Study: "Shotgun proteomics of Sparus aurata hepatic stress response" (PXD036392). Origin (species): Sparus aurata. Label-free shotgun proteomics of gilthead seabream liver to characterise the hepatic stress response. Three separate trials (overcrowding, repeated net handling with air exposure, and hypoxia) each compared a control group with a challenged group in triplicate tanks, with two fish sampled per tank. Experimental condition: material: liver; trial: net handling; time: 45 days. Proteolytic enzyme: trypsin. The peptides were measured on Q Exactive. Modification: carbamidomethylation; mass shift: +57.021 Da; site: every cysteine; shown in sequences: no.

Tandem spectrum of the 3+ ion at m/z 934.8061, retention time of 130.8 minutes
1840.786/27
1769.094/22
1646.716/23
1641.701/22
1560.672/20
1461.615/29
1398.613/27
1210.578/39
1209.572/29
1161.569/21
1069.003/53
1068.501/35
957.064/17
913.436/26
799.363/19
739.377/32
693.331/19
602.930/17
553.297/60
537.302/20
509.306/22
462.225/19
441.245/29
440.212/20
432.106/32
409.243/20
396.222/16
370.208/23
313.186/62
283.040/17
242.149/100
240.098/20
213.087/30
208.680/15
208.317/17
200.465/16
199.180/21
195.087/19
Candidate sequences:
1. LQQALLPVVGHSVCSSSNWWGSYVK | 90%
Monoisotopic mass: 2801.3959 Da
Precursor mass error: +0.2 ppm
Intensity explained: 43%
Bonds covered: 8 of 24
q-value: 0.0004
Protein: Proproteinase E-like (LOC115591486, A0A671WL09)
Residues: 172-196
Order taken from the database: L1-Q2, P7-H11, S12-W19, G21-S22, Y23-K25
Fragment ions: 242.149 b2, 313.186 internal QAL, 370.208 b3, 409.243 y3, 441.245 b4, 537.302 b5-NH3, 553.297 y5, 739.377 y6, 1068.501 y19 2+, 1069.003 y19 2+ isotope, 1646.716 y14